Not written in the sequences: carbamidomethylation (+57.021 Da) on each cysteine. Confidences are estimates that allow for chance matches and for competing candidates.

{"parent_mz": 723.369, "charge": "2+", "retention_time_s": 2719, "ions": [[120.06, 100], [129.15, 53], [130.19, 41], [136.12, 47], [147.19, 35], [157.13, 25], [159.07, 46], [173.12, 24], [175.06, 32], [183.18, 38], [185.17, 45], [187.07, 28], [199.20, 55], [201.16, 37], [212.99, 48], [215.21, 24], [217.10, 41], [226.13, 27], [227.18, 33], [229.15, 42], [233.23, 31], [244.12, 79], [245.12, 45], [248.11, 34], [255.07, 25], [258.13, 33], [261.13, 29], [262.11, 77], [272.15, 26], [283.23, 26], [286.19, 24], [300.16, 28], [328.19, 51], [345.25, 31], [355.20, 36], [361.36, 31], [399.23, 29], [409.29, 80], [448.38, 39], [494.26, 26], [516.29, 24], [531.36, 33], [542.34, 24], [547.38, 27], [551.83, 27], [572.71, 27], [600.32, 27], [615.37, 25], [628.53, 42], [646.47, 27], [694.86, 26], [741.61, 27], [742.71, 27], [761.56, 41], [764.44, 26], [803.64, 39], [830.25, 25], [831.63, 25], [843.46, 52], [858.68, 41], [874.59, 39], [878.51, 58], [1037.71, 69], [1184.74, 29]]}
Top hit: M(ox)NFYLDVVSLTK, firm, 99%
Modified residues: oxidation on M1 | Monoisotopic mass: 1444.7272 Da | Cleavages seen: 10 of 11 | Source protein: ATP synthase epsilon chain (atpC, P57125) | Precursor neutral mass: 1444.723 Da
Marked peaks:
mz,ion
147.19,y1 +K
248.11,y2 +T
361.36,y3 +L
448.38,y4 +S
547.38,y5 +V
646.47,y6 +V
761.56,y7 +D
874.59,y8 +L
1037.71,y9 +Y
1184.74,y10 +F
262.11,b2 +M(ox)N
409.29,b3 +F
129.15,y1-H2O
244.12,b2-H2O
136.12,Y immonium

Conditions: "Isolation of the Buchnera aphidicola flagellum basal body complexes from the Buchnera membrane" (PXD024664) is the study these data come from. Organism of origin: Buchnera aphidicola str. APS (Acyrthosiphon pisum). Tests a procedure to isolate flagellum basal body complexes from the membrane of the aphid endosymbiont Buchnera aphidicola. Samples were taken at five successive purification steps (lysate, pH 10, first spin, third spin, final pellet) and analysed by proteomics to follow the enrichment of flagellum-related proteins. Digestion: trypsin. Acquisition instrument: Orbitrap Fusion. Fragment tolerance: 0.5 m/z.